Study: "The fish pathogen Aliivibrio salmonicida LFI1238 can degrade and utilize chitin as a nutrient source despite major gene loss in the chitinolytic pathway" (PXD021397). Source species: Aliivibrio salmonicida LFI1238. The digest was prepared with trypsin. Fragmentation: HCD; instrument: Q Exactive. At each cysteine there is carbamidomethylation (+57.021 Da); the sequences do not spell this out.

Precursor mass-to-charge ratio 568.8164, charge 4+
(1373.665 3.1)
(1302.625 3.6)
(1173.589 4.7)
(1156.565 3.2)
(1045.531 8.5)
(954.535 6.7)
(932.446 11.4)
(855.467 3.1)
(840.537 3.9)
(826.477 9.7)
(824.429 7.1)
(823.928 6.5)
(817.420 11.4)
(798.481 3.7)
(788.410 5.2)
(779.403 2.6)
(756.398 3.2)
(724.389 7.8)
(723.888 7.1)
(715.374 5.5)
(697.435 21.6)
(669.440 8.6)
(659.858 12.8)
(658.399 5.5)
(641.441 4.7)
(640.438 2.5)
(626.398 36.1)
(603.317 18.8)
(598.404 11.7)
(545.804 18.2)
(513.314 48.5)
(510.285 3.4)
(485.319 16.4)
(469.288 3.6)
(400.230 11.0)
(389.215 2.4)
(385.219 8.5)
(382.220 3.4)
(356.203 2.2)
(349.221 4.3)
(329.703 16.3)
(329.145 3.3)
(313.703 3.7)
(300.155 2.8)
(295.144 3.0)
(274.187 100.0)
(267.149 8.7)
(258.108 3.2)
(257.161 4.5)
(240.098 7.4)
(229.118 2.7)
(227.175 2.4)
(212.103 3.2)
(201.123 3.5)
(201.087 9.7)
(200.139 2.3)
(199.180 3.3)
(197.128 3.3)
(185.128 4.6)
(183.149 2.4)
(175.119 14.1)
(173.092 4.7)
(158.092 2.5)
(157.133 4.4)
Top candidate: RAATILAEQLDAFVDLRDVR - secure
Mods: none | Organism: Aliivibrio salmonicida | Measured neutral mass: 2271.236 Da | Stretches of unproven order: R1-T4, F13-D15, L16-R17
Identified fragments: internal LA-CO 157.133; y1-NH3 158.092; internal AT 173.092; y1 175.119; internal LA 185.128; internal IL-CO 199.180; internal AE 201.087; internal LD-CO 201.123; internal IL 227.175; internal LD 229.118; internal EQ-H2O 240.098; b5^2 257.161; internal EQ 258.108; y2 274.187; internal LDA 300.155; b6^2 313.703; internal AEQ 329.145; y5^2 329.703; b7^2 349.221; b4-H2O 382.220; internal DLR 385.219; y3 389.215; b4 400.230; a5 485.319; y8^2 510.285; b5 513.314; y9^2 545.804; a6 598.404; y10^2 603.317; b6 626.398; y5 658.399; y11^2 659.858; a7 669.440; b7 697.435; y12-NH3^2 715.374; y12^2 723.888; y12^2 isotope 724.389; y6-NH3 756.398; y13-H2O^2 779.403; y13^2 788.410; a8 798.481; y14^2 823.928; y14^2 isotope 824.429; b8 826.477; y7-NH3 855.467; b9 954.535